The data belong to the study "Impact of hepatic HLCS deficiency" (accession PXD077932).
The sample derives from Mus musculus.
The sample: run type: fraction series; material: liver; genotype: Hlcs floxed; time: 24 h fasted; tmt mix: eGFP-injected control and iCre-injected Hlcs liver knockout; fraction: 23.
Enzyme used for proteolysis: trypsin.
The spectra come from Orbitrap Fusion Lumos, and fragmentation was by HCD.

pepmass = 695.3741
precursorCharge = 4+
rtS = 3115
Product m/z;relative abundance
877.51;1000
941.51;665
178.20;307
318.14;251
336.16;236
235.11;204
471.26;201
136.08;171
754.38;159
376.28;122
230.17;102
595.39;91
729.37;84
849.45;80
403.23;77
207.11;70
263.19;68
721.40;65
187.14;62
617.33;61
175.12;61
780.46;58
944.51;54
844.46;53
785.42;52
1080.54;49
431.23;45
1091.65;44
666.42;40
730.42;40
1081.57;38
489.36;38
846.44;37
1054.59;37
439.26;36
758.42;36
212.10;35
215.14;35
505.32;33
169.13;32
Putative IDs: {"(+229.16)-QLESEREVLQQQHSVQVDQLR": "90%"}
Chemical formula: C114[13C]4H197N36[15N]O40
Intensity explained: 10%
Order not fixed by the main ion series: Q1-Q10, S14-V15, Q16-L20
Explained peaks: 175.12 is y1 +R | 758.42 is y6 | 944.51 is y8 +SV | 1081.57 is y9 +H | 721.40 is b10++ | 785.42 is b11++ +Q | 849.45 is b12++ +Q | 230.17 is whole tag